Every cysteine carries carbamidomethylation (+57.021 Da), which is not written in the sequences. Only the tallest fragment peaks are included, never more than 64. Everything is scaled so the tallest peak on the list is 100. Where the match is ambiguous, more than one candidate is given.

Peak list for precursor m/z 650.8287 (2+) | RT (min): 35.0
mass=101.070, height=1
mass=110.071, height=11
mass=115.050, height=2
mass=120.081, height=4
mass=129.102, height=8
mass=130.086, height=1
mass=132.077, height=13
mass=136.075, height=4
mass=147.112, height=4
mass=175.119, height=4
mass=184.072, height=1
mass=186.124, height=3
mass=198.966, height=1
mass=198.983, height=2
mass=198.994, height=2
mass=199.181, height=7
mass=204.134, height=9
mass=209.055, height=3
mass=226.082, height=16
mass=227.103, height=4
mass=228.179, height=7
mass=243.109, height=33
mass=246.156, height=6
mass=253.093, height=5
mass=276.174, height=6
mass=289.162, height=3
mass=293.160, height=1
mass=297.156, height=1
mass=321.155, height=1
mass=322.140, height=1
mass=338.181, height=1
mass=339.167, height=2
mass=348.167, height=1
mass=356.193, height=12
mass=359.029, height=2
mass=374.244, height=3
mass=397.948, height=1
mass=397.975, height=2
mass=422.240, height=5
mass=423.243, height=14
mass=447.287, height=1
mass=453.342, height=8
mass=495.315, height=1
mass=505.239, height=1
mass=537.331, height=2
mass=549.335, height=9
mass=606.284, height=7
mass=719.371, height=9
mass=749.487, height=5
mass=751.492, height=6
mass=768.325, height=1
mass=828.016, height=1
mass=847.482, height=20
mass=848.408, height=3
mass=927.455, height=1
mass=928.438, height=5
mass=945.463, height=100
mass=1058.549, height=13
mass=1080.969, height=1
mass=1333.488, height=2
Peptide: NQLPEITSENR
Probability: 99%
Modifications: none | Theoretical neutral mass: 1299.6419 Da | Matched intensity: 53% | Backbone bonds with an ion: 8 of 10 | Measured neutral mass: 1299.643 Da
Peak labels:
  101.070 imm. Q
  175.119 y1
  226.082 b2-NH3
  227.103 PE internal
  243.109 b2
  289.162 y2
  338.181 b3-H2O
  339.167 b3-NH3
  356.193 b3
  505.239 y4
  606.284 y5
  719.371 y6
  848.408 y7
  927.455 y8-H2O
  928.438 y8-NH3
  945.463 y8
  1058.549 y9

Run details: Biological source: Schistosoma mansoni. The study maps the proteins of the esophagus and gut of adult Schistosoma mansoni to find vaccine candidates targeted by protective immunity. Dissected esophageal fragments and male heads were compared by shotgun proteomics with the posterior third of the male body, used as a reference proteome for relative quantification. Recorded for this sample: material: esophageal fragment; time: adult, 45 days after mouse infection. The protease here was trypsin.